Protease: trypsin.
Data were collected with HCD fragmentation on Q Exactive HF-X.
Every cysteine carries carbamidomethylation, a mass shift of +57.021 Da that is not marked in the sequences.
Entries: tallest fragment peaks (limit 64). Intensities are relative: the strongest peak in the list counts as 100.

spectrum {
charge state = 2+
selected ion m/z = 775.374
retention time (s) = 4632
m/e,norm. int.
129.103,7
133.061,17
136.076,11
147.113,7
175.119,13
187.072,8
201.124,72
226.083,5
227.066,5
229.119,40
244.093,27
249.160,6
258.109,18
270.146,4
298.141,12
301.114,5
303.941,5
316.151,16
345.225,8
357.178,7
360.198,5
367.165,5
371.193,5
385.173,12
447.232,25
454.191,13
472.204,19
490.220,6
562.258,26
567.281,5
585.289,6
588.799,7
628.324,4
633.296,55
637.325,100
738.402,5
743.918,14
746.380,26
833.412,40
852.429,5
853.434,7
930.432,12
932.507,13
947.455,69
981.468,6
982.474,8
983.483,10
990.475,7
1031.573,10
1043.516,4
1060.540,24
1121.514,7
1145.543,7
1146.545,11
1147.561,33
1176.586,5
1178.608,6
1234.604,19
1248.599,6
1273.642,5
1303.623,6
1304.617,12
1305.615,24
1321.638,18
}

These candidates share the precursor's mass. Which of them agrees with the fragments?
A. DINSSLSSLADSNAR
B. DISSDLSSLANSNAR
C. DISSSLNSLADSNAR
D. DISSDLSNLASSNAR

Candidate C, DISSSLNSLADSNAR. Matching the b and y ions to the spectrum gives 10 for A, 9 for B, 14 for C and 9 for D.

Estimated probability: 99%
Annotation: {"y1": 175.119, "internal AD": 187.072, "a2": 201.124, "b2": 229.119, "b3-H2O": 298.141, "b3": 316.151, "y3": 360.198, "b4-H2O": 385.173, "y4": 447.232, "b5-H2O": 472.204, "b5": 490.220, "y5": 562.258, "b6-H2O": 585.289, "y6": 633.296, "y7": 746.380, "y8": 833.412, "y9-NH3": 930.432, "y9": 947.455, "y10-NH3": 1043.516, "y10": 1060.540, "y12": 1234.604, "y13-H2O": 1303.623, "y13": 1321.638}